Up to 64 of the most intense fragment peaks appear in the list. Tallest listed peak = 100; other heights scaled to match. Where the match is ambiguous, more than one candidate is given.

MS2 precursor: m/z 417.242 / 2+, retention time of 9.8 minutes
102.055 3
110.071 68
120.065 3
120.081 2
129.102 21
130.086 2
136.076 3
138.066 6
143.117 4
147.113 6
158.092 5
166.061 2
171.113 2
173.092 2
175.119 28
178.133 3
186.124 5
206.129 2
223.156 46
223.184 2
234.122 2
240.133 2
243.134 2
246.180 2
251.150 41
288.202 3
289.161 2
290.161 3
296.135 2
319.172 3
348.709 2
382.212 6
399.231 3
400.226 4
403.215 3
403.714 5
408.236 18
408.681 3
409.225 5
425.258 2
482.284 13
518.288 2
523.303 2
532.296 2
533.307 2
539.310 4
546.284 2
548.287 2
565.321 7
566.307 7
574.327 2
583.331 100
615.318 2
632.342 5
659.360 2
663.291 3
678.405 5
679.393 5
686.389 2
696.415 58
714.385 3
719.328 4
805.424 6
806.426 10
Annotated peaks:
- imm(H), 110.071
- y1-NH3, 158.092
- y1, 175.119
- a2, 223.156
- b2, 251.150
- y2, 288.202
- int(TGH), 296.135
- y6^2, 348.709
- precursor-H2O^2, 408.236
- b4, 409.225
- y3, 425.258
- y4, 482.284
- b5, 546.284
- y5-H2O, 565.321
- y5-NH3, 566.307
- y5, 583.331
- b6, 659.360
- y6-H2O, 678.405
- y6-NH3, 679.393
- y6, 696.415
Candidates, best first:
#1 HLTGHLR	near certain
Modified residues: none | Share of listed intensity explained: 73% | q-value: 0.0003 | Source protein: Small ribosomal subunit protein uS15 (rpsO, F0RB85) | Location: 38-44 | Taxon: Cellulophaga lytica | Measured neutral mass: 832.469 Da | Termini: one end was not made by the enzyme | Residues whose order the peaks leave open: none

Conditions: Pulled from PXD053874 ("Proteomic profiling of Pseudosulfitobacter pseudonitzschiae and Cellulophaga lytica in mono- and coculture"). Species listed for the study: Cellulophaga lytica and Pseudosulfitobacter pseudonitzschiae. Experimental condition: material: cells from agar colonies; medium: RMAR agar (1.2% agar). enzyme=trypsin. Mass spectrometer: Orbitrap Exploris 480. Fragmentation method: HCD.